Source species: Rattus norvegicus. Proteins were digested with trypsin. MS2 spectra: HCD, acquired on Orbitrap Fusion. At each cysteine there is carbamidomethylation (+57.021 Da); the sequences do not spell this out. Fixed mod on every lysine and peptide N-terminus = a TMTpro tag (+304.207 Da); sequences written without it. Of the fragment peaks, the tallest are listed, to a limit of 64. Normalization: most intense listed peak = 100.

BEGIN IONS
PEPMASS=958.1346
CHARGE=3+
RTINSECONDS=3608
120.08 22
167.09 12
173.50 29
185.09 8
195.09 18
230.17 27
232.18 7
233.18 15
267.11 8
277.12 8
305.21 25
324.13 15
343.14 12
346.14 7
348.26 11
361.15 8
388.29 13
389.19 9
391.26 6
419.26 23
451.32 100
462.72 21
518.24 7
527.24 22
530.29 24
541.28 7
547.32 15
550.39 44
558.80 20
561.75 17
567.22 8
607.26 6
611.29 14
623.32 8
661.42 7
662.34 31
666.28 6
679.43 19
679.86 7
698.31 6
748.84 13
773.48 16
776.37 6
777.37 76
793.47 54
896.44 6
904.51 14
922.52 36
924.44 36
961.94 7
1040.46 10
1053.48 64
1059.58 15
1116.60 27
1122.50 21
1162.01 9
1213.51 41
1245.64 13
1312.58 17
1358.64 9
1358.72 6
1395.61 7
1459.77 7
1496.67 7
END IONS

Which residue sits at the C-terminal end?
K, that is, lysine.

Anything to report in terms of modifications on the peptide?
Modifications to report: none.

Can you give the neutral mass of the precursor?
2871.382 Da, i.e. (m/z − 1.00728) × 3.

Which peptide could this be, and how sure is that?
NQDDFECVTTLEGHENEVK, confident

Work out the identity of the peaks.
imm(F) = 120.08, internal GH-CO = 167.09, internal GH = 195.09, internal HE = 267.11, internal FE = 277.12, whole tag = 305.21, internal EGH = 324.13, internal CVT-H2O = 343.14, internal CVT = 361.15, a1 = 391.26, b1 = 419.26, y1 = 451.32, y6++ = 530.29, b2 = 547.32, y2 = 550.39, y7++ = 558.80, y8++ = 623.32, y3-H2O = 661.42, b3 = 662.34, y3 = 679.43, y9++ = 679.86, b4 = 777.37, y4 = 793.47, a5 = 896.44, y5-H2O = 904.51, y5 = 922.52, b5 = 924.44, b15++ = 1040.46, b6 = 1053.48, y6 = 1059.58, y7 = 1116.60, b17++ = 1162.01, b7 = 1213.51, y8 = 1245.64, b8 = 1312.58, y9 = 1358.72, b9-H2O = 1395.61, y10 = 1459.77, b10-H2O = 1496.67

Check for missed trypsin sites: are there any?
There are none.

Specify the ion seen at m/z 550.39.
Ion y2 is the peak at m/z 550.39: the last 2 residues (VK), charge 1+.

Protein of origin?
Probable cytosolic iron-sulfur protein assembly protein CIAO1 (Ciao1, Q5M7T1), residues 91 to 109; number of other genes with the same peptide: 1.

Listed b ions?
b1, b2, b3, b4, b5, b6, b7, b8, b15 and b17.